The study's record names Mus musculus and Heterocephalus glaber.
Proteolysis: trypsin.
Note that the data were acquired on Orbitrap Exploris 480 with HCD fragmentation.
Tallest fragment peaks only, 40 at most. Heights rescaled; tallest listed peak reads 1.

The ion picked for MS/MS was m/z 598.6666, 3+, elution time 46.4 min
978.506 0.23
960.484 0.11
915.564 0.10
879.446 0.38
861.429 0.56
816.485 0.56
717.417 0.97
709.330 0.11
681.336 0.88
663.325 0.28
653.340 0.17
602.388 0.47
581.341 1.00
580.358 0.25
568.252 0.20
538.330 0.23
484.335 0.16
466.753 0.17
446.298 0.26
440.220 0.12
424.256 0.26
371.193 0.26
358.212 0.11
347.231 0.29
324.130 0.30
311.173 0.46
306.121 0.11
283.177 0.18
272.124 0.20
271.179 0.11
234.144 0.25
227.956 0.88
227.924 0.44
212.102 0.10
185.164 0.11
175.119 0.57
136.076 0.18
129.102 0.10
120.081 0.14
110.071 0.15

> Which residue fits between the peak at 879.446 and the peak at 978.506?
It works out to 99.060, which fits valine (V) (residue mass 99.068).

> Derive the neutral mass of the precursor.
1792.978 Da = 3 × (m/z − 1.00728).

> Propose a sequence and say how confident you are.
{"EGHPFLPTVVDGVVLSK": "99%"}

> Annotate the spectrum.
234.144: y2 +SK, 347.231: y3 +L, 446.298: y4 +V, 602.388: y6 +GV, 717.417: y7 +D, 816.485: y8 +V, 915.564: y9 +V, 324.130: b3 +EGH, 568.252: b5 +PF, 681.336: b6 +L, 879.446: b8 +PT, 440.220: b8(2+), 978.506: b9 +V, 129.102: y1-H2O, 306.121: b3-H2O, 663.325: b6-H2O, 861.429: b8-H2O, 960.484: b9-H2O, 653.340: a6, 272.124: internal VDG, 358.212: internal PFL, 371.193: internal VVDG, 110.071: immonium H, 120.081: immonium F

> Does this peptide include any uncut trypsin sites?
None.

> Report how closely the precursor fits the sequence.
Taking 598.6647 as the calculated m/z, the error equals +3.1 ppm.